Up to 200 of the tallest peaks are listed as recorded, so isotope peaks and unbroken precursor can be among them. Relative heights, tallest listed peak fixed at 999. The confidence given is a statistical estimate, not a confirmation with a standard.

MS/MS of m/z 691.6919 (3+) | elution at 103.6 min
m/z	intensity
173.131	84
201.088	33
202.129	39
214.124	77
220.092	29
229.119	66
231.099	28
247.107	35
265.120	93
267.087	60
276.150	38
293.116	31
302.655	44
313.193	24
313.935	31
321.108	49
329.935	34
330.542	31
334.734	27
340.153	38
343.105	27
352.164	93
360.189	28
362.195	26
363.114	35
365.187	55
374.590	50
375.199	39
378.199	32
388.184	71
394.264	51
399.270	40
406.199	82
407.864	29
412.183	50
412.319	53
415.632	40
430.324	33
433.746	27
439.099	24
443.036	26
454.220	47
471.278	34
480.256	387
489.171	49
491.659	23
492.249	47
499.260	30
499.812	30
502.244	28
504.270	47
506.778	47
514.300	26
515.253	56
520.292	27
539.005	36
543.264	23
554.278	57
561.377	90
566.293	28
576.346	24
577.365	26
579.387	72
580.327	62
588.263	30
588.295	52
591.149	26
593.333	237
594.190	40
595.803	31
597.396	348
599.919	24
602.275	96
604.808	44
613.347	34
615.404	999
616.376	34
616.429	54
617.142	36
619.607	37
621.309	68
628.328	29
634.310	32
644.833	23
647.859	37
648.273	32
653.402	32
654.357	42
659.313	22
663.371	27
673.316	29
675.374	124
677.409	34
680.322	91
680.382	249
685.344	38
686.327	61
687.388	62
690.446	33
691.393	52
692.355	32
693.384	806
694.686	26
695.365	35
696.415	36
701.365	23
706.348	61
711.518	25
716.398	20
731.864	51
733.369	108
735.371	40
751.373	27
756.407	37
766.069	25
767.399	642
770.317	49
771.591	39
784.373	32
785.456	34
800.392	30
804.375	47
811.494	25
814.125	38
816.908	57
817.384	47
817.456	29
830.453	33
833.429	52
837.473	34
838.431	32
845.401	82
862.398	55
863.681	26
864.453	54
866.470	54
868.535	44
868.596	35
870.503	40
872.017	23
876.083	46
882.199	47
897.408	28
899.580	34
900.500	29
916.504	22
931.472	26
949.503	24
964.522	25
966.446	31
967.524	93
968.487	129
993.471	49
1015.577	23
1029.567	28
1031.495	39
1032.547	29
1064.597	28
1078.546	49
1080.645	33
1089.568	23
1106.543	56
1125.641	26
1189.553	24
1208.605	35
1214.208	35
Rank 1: EYIVDLEMLTVSSIGTFR
ID confidence: 99%
PTMs: none
Precursor mass error: +1.9 ppm
Backbone bonds with an ion: 10 of 17
Protein: EGF-containing fibulin-like extracellular matrix protein 1 (Efemp1, Q8BPB5)
Position in protein: 460-477
Precursor neutral mass: 2072.054 Da
Annotated peaks: 480.26 = y4; 593.33 = y5; 680.38 = y6; 767.40 = y7; 866.47 = y8; 433.75 = y8++; 967.52 = y9; 293.12 = b2; 406.20 = b3; 733.37 = b6; 993.47 = b8; 1106.54 = b9; 375.20 = y7-H2O++; 949.50 = y9-H2O; 388.18 = b3-H2O; 602.28 = b5-H2O; 265.12 = a2; 378.20 = a3; 1078.55 = a9

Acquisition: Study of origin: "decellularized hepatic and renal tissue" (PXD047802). Biological source: Mus musculus. Protease for the digest: trypsin. Which instrument? impact II.